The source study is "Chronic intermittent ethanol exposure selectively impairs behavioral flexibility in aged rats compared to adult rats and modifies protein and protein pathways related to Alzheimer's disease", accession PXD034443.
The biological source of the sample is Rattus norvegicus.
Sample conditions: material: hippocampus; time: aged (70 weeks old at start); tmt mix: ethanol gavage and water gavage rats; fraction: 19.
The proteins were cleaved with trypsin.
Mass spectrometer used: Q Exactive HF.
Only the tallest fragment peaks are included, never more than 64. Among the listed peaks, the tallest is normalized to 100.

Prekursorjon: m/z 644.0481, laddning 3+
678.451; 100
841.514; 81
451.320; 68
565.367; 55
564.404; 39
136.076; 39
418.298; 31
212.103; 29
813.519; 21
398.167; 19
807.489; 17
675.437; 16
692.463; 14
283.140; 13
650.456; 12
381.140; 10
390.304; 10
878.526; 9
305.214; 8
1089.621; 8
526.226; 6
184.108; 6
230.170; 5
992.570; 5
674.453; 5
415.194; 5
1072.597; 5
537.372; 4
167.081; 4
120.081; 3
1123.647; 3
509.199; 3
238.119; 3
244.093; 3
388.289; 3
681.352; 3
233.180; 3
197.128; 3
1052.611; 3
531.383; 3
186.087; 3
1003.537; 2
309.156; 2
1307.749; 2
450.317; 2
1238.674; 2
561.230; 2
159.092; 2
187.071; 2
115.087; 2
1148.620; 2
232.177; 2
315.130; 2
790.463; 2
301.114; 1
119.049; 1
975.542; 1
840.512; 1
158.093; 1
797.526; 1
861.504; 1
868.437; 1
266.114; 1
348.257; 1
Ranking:
* [+304.2071]-IFLYPNADQLK[+304.2071] (99%)
Mods: a TMTpro tag on the N-terminus and a TMTpro tag on K11; Precursor error: +0.2 ppm; Intensity explained: 90%; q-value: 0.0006; Protein: Mitochondrial intermediate peptidase (Mipep, Q01992); Protein positions: 268-278; Taxon: Rattus norvegicus; Precursor neutral mass: 1929.122 Da
Peak assignments:
678.451: b3
841.514: b4
451.320: y1
565.367: b2
564.404: y2
136.076: immonium Y
418.298: b1
212.103: internal PN
813.519: a4
398.167: internal PNAD
807.489: y4
675.437: y3-NH3
692.463: y3
283.140: internal PNA
650.456: a3
390.304: a1
878.526: y5
305.214: tag ion
1089.621: y7
526.226: internal PNADQ
184.108: internal PN-CO
992.570: y6
674.453: y3-H2O
1072.597: y7-NH3
537.372: a2
120.081: immonium F
1123.647: b7
244.093: internal DQ
1052.611: b6
186.087: internal NA
1238.674: b8
187.071: internal AD
315.130: internal ADQ
790.463: y4-NH3
301.114: internal NAD
975.542: y6-NH3
158.093: internal NA-CO
861.504: y5-NH3